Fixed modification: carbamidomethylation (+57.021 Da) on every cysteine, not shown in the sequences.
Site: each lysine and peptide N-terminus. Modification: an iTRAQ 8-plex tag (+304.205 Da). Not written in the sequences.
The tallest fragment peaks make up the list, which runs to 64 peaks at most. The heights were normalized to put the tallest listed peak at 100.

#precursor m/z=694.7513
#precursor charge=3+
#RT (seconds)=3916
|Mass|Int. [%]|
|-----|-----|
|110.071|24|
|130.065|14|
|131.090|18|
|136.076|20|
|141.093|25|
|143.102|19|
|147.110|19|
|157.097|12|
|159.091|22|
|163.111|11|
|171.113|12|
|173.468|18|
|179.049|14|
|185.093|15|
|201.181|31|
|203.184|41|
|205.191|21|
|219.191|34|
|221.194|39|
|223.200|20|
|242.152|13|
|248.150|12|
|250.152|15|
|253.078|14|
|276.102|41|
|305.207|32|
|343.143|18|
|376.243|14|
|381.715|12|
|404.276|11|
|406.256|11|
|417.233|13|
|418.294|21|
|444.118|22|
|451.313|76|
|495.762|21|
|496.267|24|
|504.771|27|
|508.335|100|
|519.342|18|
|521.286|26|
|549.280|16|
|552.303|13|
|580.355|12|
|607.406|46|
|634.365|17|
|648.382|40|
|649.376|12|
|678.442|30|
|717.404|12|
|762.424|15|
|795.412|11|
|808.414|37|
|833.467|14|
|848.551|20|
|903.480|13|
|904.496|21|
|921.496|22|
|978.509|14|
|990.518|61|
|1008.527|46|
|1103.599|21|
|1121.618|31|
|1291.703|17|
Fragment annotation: y1 at 451.313, y2 at 508.335, y3 at 607.406, y4 at 678.442, y6 at 848.551, b1 at 406.256, b2 at 519.342, b3 at 648.382, b4 at 808.414, b5 at 921.496, b6 at 1008.527, b7 at 1121.618, b9 at 1291.703, b5-H2O at 903.480, b6-H2O at 990.518, b7-H2O at 1103.599
Candidates, best first:
- TIECISLIGLAVGK	99%
PTMs: only the fixed ones | Molecular formula: C79[13C]14H164N22[15N]2O26S | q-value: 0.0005 | Order not shown by the fragments: none

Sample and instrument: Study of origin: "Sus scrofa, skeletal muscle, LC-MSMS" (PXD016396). This sample is of Sus scrofa domesticus origin. The peptides result from digestion with trypsin. Measured on Orbitrap Fusion (HCD).